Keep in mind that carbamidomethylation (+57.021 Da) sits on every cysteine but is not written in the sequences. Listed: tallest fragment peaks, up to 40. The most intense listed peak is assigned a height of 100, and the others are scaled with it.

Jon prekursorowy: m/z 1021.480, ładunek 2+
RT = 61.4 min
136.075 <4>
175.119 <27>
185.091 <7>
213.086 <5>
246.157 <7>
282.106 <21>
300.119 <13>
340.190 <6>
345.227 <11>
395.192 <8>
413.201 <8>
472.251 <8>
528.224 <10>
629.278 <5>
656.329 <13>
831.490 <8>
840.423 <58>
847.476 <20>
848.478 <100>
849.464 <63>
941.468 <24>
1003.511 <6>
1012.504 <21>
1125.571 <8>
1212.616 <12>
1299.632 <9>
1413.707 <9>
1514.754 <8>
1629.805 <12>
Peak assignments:
175.119: y1 +R
246.157: y2 +A
472.251: y4 +PE
656.329: y6 +PS
840.423: y8 +PS
941.468: y9 +T
1012.504: y10 +A
1125.571: y11 +L
1212.616: y12 +S
1413.707: y14 +NS
1514.754: y15 +T
213.086: b2 +DP
300.119: b3 +S
413.201: b4 +L
528.224: b5 +D
629.278: b6 +T
1299.632: b13
282.106: b3-18
395.192: b4-18
185.091: a2
Top hit: DPSLDTNSSLATPSPSPEAR
ID confidence: fairly confident
Other candidates: nothing close
Elemental formula: C84H136N24O35; Calculated monoisotopic mass: 2040.9600 Da; Cleavages seen: 15 of 19; Protein match: LIM domain binding 3 (Ldb3, A0A096MJ01); Protein's organism: Rattus norvegicus; Neutral mass: 2040.945 Da

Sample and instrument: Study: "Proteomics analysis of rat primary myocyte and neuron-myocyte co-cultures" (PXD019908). In terms of species, the sample is from Rattus norvegicus. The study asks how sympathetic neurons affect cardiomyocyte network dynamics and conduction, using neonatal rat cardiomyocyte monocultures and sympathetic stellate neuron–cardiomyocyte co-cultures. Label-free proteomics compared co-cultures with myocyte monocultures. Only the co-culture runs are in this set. Experimental condition: material: neonatal cardiomyocyte and sympathetic neuron co-culture cells; treatment: co-culture with sympathetic stellate neurons. Proteolytic enzyme: trypsin. Note that the instrument was Q Exactive.